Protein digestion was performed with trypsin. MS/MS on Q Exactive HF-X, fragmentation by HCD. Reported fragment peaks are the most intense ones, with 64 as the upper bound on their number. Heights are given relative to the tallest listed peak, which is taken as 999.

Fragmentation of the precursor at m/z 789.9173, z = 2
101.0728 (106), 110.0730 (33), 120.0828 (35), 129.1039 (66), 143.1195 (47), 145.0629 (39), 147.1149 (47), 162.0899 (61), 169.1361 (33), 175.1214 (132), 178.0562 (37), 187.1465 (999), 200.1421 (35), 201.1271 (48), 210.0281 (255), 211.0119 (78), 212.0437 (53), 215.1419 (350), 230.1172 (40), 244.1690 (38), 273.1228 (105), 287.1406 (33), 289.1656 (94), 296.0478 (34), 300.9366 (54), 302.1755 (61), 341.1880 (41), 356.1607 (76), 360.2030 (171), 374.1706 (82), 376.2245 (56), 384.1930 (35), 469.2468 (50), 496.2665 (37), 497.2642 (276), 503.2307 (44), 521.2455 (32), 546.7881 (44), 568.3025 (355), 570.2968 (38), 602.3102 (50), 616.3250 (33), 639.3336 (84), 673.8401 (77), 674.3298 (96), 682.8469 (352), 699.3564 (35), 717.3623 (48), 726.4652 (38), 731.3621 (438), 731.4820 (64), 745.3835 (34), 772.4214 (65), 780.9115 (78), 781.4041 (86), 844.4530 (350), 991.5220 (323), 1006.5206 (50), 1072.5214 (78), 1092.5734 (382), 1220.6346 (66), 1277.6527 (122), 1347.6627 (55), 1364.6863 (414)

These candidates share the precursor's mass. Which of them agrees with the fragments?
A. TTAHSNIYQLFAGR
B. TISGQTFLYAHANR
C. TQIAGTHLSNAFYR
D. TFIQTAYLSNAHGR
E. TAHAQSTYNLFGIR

Answer: B
Per candidate, the matched b and y ions number 3 for A, 18 for B, 2 for C, 3 for D and 1 for E.

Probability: 99%
Annotation:
a_2 187.1465
y_6 731.3621
y_12 1364.6863
y_9 1092.5734
y_5 568.3025
y_12²⁺ 682.8469
y_7 844.4530
b_2 215.1419
y_8 991.5220
y_4 497.2642
y_3 360.2030
y_1 175.1214
y_11 1277.6527
Imm-Q 101.0728
int(SGQ) 273.1228
y_12-NH3²⁺ 674.3298
y_2 289.1656
precursor-NH3²⁺ 781.4041
y_11²⁺ 639.3336
int(SGQT) 374.1706
precursor-H2O²⁺ 780.9115
y_12-H2O²⁺ 673.8401
y_10 1220.6346
b_3 302.1755
y_12-NH3 1347.6627
b_5-H2O 469.2468
y_10-NH3²⁺ 602.3102
int(IS) 201.1271
b_7-H2O 717.3623
y_9²⁺ 546.7881
b_4-H2O 341.1880
int(QT) 230.1172
int(SG) 145.0629
b_6-H2O 570.2968
y_8²⁺ 496.2665
Imm-F 120.0828
Imm-H 110.0730
int(GQT) 287.1406